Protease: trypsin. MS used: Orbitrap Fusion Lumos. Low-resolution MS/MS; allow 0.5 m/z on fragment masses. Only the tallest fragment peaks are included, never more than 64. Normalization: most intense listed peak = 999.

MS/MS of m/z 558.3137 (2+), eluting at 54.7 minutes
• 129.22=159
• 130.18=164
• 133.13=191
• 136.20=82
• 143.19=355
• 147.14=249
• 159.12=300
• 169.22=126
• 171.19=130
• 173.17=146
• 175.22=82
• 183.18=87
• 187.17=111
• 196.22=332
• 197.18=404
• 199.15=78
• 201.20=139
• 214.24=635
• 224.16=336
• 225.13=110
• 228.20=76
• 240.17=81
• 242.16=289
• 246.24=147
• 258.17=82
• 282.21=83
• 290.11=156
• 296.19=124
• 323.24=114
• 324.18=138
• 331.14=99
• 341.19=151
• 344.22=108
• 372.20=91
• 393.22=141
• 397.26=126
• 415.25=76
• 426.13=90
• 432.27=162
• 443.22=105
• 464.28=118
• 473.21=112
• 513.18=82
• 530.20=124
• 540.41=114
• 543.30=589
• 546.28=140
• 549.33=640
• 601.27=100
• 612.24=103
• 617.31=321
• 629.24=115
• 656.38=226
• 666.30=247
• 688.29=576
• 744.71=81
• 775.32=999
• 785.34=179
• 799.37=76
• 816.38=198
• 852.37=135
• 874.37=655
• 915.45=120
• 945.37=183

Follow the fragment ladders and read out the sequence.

The neutral mass is 1114.613 Da for the 2+ precursor at m/z 558.3137.

y ions in order from the C-terminus, measured from water plus a proton (19.018):
y1 147.14: +128.12 = K/Q
y2 246.24: +99.10 = V
y3 432.27: +186.03 = W
y4 546.28: +114.01 = N
y5 617.31: +71.03 = A
y6 688.29: +70.98 = A
y7 775.32: +87.03 = S
y8 874.37: +99.05 = V
Between the last y ion and the whole peptide (MH+): 241.25 = perhaps K/Q + L/I (order unknown)

b ladder as read from the N-terminus, with a proton (1.007) as the base:
b2 242.16: +241.15 = perhaps K/Q + L/I (order unknown)
b3 341.19: +99.03 = V

What the steps support is (241.15 Da)VSAANWV(K/Q); they leave the rest open.

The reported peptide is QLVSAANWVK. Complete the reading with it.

Gap 241.15 -> QL (241.143)
Its calculated mass is 1114.613 Da, and the precursor gives 1114.613.

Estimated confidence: strong
Next best: QLVASANWVK, very weak
What each peak is, taking the likeliest candidate:
- 775.32: y7
- 874.37: y8
- 549.33: parent-H2O^2
- 214.24: a2
- 688.29: y6
- 224.16: b2-H2O
- 617.31: y5
- 159.12: imm. W
- 242.16: b2
- 147.14: y1
- 666.30: b7-H2O
- 656.38: a7
- 432.27: y3
- 341.19: b3
- 246.24: y2
- 546.28: y4
- 324.18: b3-NH3
- 852.37: b8-H2O
- 323.24: b3-H2O
- 415.25: y3-NH3
- 228.20: y2-H2O